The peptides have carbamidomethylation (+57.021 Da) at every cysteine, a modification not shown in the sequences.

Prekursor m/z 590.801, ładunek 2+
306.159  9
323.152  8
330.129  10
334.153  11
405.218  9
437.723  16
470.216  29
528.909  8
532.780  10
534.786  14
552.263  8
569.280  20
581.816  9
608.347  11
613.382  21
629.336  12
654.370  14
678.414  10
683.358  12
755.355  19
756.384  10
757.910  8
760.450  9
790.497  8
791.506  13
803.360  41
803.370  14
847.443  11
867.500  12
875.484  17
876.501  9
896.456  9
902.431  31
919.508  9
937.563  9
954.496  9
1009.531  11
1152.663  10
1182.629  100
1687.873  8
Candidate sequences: {"FWFAHNVLF": "95%"}
Mods: none
Calculated monoisotopic mass: 1179.5866 Da
Backbone bonds with an ion: 4 of 8
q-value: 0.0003
From protein: Ubiquitin carboxyl-terminal hydrolase 9X (Usp9x, P70398)
Protein positions: 2086-2094
Taxon: Mus musculus
Termini: one end was not made by the enzyme
Order not fixed by the main ion series: F1-W2, F3-A4, H5-N6, L8-F9
Peak assignments: 803.360 = b6; 902.431 = b7; 470.216 = internal-FAHN; 629.336 = y5; 683.358 = y6-NH3; 847.443 = y7; 334.153 = b2; 306.159 = a2; 552.263 = b4

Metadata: Sample from Mus musculus. Proteins were subjected to digestion with trypsin. MS instrument: timsTOF Pro. Fragment peaks have been charge-reduced to 1+ wherever their charge could be determined.